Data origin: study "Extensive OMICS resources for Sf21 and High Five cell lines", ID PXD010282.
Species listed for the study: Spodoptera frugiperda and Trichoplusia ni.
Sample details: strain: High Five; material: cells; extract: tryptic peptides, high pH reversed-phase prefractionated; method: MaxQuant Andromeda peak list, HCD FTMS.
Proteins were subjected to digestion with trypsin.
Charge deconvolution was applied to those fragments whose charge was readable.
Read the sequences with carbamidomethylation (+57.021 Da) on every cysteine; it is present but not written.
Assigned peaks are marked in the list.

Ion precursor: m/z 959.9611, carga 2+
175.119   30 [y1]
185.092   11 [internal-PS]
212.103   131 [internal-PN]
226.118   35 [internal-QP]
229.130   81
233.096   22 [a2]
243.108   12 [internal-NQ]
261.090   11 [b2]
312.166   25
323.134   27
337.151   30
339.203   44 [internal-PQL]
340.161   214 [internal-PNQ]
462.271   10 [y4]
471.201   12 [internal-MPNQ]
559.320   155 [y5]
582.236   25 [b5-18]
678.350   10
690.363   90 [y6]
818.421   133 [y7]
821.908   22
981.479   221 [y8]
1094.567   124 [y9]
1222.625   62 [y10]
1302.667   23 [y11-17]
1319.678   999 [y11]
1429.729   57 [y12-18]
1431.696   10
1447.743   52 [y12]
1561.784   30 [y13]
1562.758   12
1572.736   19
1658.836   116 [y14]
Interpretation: EMPNQPQLYQMPSSIR
Certainty: high, 99%
Chemical formula: C82H131N23O26S2
Calculated mass: 1917.9077 Da
Intensity explained: 92%
Backbone bonds with an ion: 12 of 15
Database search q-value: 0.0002
Protein: Exosome complex component 10 homolog (LOC113502926, A0A7E5WIJ7)
Organism: Trichoplusia ni
Observed mass: 1917.908 Da